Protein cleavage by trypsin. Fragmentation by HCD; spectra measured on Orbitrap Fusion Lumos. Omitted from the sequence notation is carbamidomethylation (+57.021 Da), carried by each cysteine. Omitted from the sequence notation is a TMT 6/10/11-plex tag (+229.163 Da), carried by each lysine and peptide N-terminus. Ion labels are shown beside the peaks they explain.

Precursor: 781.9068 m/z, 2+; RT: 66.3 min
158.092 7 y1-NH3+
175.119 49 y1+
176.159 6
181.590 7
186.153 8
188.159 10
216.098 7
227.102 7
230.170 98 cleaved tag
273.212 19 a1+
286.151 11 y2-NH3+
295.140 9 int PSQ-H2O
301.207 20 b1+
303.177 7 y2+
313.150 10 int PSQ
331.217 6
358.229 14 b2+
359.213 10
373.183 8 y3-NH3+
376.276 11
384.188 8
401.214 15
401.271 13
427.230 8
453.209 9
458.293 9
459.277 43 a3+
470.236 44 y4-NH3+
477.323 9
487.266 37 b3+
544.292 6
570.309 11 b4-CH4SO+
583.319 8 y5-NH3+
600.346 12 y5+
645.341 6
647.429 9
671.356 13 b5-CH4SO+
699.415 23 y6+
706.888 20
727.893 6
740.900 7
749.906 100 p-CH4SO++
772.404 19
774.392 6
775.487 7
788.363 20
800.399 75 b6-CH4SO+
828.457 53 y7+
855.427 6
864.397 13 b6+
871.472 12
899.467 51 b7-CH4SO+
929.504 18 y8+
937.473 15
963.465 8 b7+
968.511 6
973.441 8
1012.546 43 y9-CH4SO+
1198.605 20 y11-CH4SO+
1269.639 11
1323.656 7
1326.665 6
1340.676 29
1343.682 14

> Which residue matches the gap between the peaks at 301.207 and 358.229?
The gap equals 57.022 and corresponds to glycine (G), which has a residue mass of 57.021.

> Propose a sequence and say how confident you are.
AGEM(ox)TEVLPSQR (99%)

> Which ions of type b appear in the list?
b1, b2, b3, b6 and b7.